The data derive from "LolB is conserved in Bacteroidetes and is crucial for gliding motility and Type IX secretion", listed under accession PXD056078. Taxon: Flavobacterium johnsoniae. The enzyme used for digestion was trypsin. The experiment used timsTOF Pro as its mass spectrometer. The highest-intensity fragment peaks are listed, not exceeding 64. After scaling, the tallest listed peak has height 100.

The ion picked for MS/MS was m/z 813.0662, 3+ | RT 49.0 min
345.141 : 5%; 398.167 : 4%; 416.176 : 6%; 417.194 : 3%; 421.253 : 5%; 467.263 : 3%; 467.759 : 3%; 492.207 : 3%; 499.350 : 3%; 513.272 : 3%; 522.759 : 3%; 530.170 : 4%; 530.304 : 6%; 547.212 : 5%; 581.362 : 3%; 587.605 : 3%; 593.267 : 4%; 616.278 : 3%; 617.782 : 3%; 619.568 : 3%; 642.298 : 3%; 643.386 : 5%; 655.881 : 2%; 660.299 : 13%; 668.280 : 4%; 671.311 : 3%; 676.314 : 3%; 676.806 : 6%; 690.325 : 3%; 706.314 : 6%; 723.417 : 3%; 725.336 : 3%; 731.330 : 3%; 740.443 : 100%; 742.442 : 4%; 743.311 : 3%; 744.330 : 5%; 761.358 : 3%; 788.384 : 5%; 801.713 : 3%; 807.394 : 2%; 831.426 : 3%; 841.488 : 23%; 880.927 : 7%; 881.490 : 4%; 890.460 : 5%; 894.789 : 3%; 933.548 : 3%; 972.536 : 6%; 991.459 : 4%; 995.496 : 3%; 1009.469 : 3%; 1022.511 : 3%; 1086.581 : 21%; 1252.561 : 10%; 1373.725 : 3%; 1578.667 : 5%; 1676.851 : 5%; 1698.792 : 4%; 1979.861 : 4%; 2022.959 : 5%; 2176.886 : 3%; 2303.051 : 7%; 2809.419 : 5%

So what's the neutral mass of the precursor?
2436.177 Da, which is the difference m/z − 1.00728 multiplied by 3.

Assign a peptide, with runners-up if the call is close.
NETAMLTTFNEVNMTPINQIR
Certainty: 0.99
Other possibilities: none

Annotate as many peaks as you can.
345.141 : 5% b3+; 398.167 : 4% b4-H2O+; 416.176 : 6% b4+; 417.194 : 3% unassigned; 421.253 : 5% y7++; 467.263 : 3% unassigned; 467.759 : 3% unassigned; 492.207 : 3% internal-TFNE; 499.350 : 3% unassigned; 513.272 : 3% y4-NH3+; 522.759 : 3% unassigned; 530.170 : 4% unassigned; 530.304 : 6% y4+; 547.212 : 5% b5+; 581.362 : 3% unassigned; 587.605 : 3% unassigned; 593.267 : 4% unassigned; 616.278 : 3% unassigned; 617.782 : 3% unassigned; 619.568 : 3% unassigned; 642.298 : 3% b6-H2O+; 643.386 : 5% y5+; 655.881 : 2% unassigned; 660.299 : 13% b6+; 668.280 : 4% unassigned; 671.311 : 3% unassigned; 676.314 : 3% unassigned; 676.806 : 6% unassigned; 690.325 : 3% unassigned; 706.314 : 6% unassigned; 723.417 : 3% y6-NH3+; 725.336 : 3% unassigned; 731.330 : 3% unassigned; 740.443 : 100% y6+; 742.442 : 4% unassigned; 743.311 : 3% unassigned; 744.330 : 5% b7-NH3+; 761.358 : 3% b7+; 788.384 : 5% unassigned; 801.713 : 3% unassigned; 807.394 : 2% parent-NH3+++; 831.426 : 3% unassigned; 841.488 : 23% y7+; 880.927 : 7% y15-NH3++; 881.490 : 4% unassigned; 890.460 : 5% unassigned; 894.789 : 3% unassigned; 933.548 : 3% unassigned; 972.536 : 6% y8+; 991.459 : 4% b9-H2O+; 995.496 : 3% unassigned; 1009.469 : 3% b9+; 1022.511 : 3% unassigned; 1086.581 : 21% y9+; 1252.561 : 10% b11+; 1373.725 : 3% unassigned; 1578.667 : 5% b14-H2O+; 1676.851 : 5% y14+; 1698.792 : 4% unassigned; 1979.861 : 4% unassigned; 2022.959 : 5% unassigned; 2176.886 : 3% unassigned; 2303.051 : 7% unassigned; 2809.419 : 5% unassigned

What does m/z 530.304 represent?
m/z 530.304 is labelled y4+, which refers to the last 4 residues (NQIR), charge 1+.

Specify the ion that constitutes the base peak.
m/z 740.443 represents y6+, namely the last 6 residues (PINQIR), charge 1+.

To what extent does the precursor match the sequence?
Theoretical m/z 813.0665; mass error -0.4 ppm.